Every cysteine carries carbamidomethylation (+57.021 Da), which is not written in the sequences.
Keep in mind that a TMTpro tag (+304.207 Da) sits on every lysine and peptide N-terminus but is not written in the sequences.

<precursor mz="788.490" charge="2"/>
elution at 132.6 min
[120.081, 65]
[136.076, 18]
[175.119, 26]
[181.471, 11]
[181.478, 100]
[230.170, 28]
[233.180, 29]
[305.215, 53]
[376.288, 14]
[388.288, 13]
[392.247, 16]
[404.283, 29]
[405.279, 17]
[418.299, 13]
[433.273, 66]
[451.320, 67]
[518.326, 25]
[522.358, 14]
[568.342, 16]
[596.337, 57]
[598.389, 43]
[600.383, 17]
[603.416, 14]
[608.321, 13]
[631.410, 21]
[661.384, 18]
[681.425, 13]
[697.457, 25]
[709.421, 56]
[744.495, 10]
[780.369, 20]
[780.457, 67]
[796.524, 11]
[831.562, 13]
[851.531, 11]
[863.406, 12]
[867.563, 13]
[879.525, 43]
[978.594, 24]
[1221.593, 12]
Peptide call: QYLAVVFK
Probability correct: 0.99
Modified residues: only the fixed ones | Backbone bonds with an ion: 7 of 7 | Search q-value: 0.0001 | From protein: WD repeat-containing protein 11 (Wdr11, Q8K1X1) | Location: 580-587 | Residues the ladder does not order: none
Identified fragments: 451.320 -> y(1) | 598.389 -> y(2) | 697.457 -> y(3) | 796.524 -> y(4) | 867.563 -> y(5) | 433.273 -> b(1) | 596.337 -> b(2) | 709.421 -> b(3) | 780.457 -> b(4) | 879.525 -> b(5) | 978.594 -> b(6) | 405.279 -> a(1) | 568.342 -> a(2) | 681.425 -> a(3) | 851.531 -> a(5) | 120.081 -> Imm-F | 136.076 -> Imm-Y | 305.215 -> tag ion

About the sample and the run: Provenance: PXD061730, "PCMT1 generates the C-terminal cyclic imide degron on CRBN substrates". The study's record names Homo sapiens and Mus musculus. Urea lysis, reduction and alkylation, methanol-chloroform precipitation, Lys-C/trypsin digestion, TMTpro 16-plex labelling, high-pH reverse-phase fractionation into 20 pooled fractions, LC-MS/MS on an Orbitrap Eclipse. The sample: run type: fraction series; material: hippocampus; tmt channels: wild type and Crbn knockout mice (4 each); fraction: 14. Cleavage enzyme: trypsin. Setup: Orbitrap Eclipse, HCD.